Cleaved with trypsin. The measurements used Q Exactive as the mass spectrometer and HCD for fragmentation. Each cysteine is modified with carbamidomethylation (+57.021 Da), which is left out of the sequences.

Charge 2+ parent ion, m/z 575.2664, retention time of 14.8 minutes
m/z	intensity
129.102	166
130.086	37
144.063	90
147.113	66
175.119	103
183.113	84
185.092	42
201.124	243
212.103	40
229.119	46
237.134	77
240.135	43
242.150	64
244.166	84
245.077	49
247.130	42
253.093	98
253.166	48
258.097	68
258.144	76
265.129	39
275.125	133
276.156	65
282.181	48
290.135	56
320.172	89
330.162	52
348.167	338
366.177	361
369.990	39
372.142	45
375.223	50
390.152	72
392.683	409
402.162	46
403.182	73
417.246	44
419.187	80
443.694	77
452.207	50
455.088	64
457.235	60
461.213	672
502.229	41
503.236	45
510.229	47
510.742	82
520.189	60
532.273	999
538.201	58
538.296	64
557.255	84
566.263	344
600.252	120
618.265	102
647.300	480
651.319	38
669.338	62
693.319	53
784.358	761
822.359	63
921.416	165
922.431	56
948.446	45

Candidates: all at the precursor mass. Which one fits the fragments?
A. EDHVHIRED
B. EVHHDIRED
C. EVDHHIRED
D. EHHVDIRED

B - EVHHDIRED. Ion matches (b and y): 7 for A, 12 for B, 9 for C and 7 for D.

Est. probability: 0.99
Ion assignments: 419.19 = y3; 532.27 = y4; 647.30 = y5; 784.36 = y6; 392.68 = y6 2+; 921.42 = y7; 461.21 = y7 2+; 510.74 = y8 2+; 229.12 = b2; 366.18 = b3; 503.24 = b4; 618.27 = b5; 245.08 = y2-H2O; 402.16 = y3-NH3; 452.21 = y7-H2O 2+; 502.23 = y8-NH3 2+; 348.17 = b3-H2O; 600.25 = b5-H2O; 201.12 = a2; 566.26 = precursor-H2O 2+; 237.13 = internal-VH; 247.13 = internal-HH-CO; 253.09 = internal-HD; 275.13 = internal-HH; 390.15 = internal-HHD